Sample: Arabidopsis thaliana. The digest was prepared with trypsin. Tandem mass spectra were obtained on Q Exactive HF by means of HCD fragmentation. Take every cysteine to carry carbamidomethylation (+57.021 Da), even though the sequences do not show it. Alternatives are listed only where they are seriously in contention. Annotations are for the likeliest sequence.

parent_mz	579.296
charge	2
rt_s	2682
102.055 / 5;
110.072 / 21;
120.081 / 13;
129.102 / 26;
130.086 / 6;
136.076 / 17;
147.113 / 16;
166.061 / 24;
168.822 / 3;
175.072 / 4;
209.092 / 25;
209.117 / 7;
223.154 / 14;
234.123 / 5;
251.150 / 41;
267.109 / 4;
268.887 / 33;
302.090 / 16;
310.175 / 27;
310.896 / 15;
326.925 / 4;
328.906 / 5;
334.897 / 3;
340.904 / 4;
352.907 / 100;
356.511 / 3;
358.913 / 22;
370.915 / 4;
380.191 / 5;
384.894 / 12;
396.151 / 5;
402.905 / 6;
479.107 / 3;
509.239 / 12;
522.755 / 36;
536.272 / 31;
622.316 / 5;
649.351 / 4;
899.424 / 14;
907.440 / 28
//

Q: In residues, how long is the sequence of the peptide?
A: The peptide is 9 residues long.

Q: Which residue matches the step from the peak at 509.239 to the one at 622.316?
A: The difference is 113.077, which corresponds to leucine or isoleucine (L/I), residue mass 113.084.

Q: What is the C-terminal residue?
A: Residue: lysine (K).

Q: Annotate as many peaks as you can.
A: imm(E) 102.055 | imm(H) 110.072 | y(1)-H2O 129.102 | y(1)-NH3 130.086 | imm(Y) 136.076 | y(1) 147.113 | a(2) 223.154 | b(2) 251.150 | internal HE 267.109 | y(2) 310.175 | b(3) 380.191 | internal HEE 396.151 | b(4) 509.239 | y(8)++ 522.755 | y(4) 536.272 | b(5) 622.316 | y(5) 649.351 | y(7) 907.440

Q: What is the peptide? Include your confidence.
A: IHEEIPEYK - confident

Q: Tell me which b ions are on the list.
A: b2, b3, b4 and b5.

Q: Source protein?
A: Protein WEAK CHLOROPLAST MOVEMENT UNDER BLUE LIGHT 1 (WEB1, O48724), residues 208 to 216 (shared; other genes: 3).

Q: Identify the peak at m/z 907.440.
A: The ion y(7) gives the peak at m/z 907.440; it corresponds to the last 7 residues (EEIPEYK), charge 1+.

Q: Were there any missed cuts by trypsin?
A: The peptide contains none.